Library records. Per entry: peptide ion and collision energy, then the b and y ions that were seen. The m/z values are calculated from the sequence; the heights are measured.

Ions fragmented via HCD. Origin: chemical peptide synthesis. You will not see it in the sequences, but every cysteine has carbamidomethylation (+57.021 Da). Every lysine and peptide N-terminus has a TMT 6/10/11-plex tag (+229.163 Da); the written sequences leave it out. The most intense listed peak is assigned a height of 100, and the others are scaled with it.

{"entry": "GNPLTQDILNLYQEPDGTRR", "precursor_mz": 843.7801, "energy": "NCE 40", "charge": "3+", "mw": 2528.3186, "mass": [955.505,401.235,175.119,611.371,245.148,712.419,489.289,1068.589,287.192,351.188,498.287,840.478,701.369,787.918,1295.716,1181.673,331.220,731.376,617.812,1065.053,302.662,561.270,674.834,958.470,959.984,415.709], "abundance": [100,99,78,70,58,33,25,21,18,16,16,10,8,7,7,6,4,4,3,3,2,2,2,2,2,1], "annotation": ["b7","b2","y1","b4","y4++","b5","y4","b8","b1","y6++","b3","b6","y6","y13++","b10","b9","y2","y12++","y10++","y18++","y5++","y9++","y11++","y8","y16++","y7++"]}

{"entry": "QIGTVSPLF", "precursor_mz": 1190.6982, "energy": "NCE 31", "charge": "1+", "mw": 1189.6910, "mass": [815.482,629.382,728.450,358.229,471.313,528.334,1025.619,376.223,463.255,833.477,912.535,279.170], "abundance": [100,84,81,51,36,24,17,11,5,3,3,2], "annotation": ["b6","b4","b5","b1","b2","b3","b8","y3","y4","y8","b7","y2"]}

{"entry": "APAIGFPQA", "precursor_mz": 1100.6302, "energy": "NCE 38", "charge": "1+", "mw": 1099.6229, "mass": [301.207,469.297,639.403,315.166,582.381,398.260,786.471,218.114,462.235,800.430], "abundance": [100,71,57,48,31,18,13,7,4,1], "annotation": ["b1","b3","b5","y3","b4","b2","b6","y2","y4","y8"]}

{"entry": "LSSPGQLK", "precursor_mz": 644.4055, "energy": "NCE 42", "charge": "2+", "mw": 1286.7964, "mass": [376.276,771.493,430.286,343.254,517.318,489.360,799.451,945.557,674.440,614.371,858.525,671.393,912.535,386.250], "abundance": [100,86,84,79,63,33,33,27,22,17,16,11,10,5], "annotation": ["y1","y5","b2","b1","b3","y2","b6","y7","y4","b4","y6","b5","b7","y5++"]}

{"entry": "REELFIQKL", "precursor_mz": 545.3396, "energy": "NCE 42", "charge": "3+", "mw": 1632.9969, "mass": [322.682,617.418,489.360,452.758,904.509,379.224,644.357,730.502,757.441,573.329,509.300,386.271,258.161,193.639,1017.593,1145.652,132.102,515.314], "abundance": [100,83,69,60,38,36,28,28,27,23,19,14,12,11,10,8,6,5], "annotation": ["b3++","y3","y2","b5++","b5","b4++","b3","y4","b4","b7++","b6++","b1","b2++","b1++","b6","b7","y1","b2"]}

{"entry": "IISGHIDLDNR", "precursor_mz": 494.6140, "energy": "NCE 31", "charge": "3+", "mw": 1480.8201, "mass": [600.392,369.229,632.300,289.162,745.384,483.285,517.273,597.340,737.451,175.119,543.370,343.254,425.771,441.725,456.338,404.189,539.827,654.361,513.752], "abundance": [100,80,76,63,53,41,30,28,25,14,9,7,7,7,4,3,3,3,2], "annotation": ["b4","b5++","y5","y2","y6","b7++","y4","b9++","b5","y1","b3","b1","b6++","y7++","b2","y3","b8++","b10++","y9++"]}

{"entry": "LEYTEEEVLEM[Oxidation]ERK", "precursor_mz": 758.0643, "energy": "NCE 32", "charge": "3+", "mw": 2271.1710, "mass": [736.408,1123.536,266.692,472.297,343.254,376.276,865.450,994.493,1222.604,404.731,900.948,965.469,331.213,575.329,635.360,704.371,1335.688], "abundance": [100,35,24,24,18,18,18,18,18,12,12,12,6,6,6,6,6], "annotation": ["b4","b7","y2++","b2","b1","y1","b5","b6","b8","y4++","y12++","y13++","y3++","y7++","b3","y9++","b9"]}

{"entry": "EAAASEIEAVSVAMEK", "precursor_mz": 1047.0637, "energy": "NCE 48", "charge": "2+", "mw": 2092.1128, "mass": [359.213,430.250,501.287,788.399,572.324,659.356,376.276,1030.525,901.483,505.318,707.396,636.359,1101.562,761.405,806.464,893.496], "abundance": [100,92,90,66,54,40,36,21,19,15,11,9,7,4,3,3], "annotation": ["b1","b2","b3","b6","b4","b5","y1","b8","b7","y2","y4","y3","b9","y12++","y5","y6"]}

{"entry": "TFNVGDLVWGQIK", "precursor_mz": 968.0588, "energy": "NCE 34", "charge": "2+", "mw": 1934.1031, "mass": [376.276,863.446,674.440,860.519,592.329,331.218,489.360,691.398,1075.599,478.286,976.530,1072.672,1244.720,617.418,748.419,1261.678,1187.699,1343.788,1446.758,1318.699,1457.831,1559.842,1604.900], "abundance": [100,61,51,51,48,40,36,33,31,26,25,25,15,13,9,6,3,3,3,2,2,1,1], "annotation": ["y1","b6","y4","y5","b3","b1","y2","b4","b8","b2","b7","y7","y9","y3","b5","b9","y8","y10","b11","b10","y11","b12","y12"]}

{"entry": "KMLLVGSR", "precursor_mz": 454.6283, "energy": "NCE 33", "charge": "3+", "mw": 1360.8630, "mass": [175.119,472.822,416.280,550.867,522.356,594.383,294.218,531.325,359.738,418.241,644.409,775.449,319.172,262.151], "abundance": [100,77,56,43,31,31,28,25,24,17,12,11,8,2], "annotation": ["y1","b4++","b3++","b6++","b5++","b7++","b1++","y5","b2++","y4","y6","y7","y3","y2"]}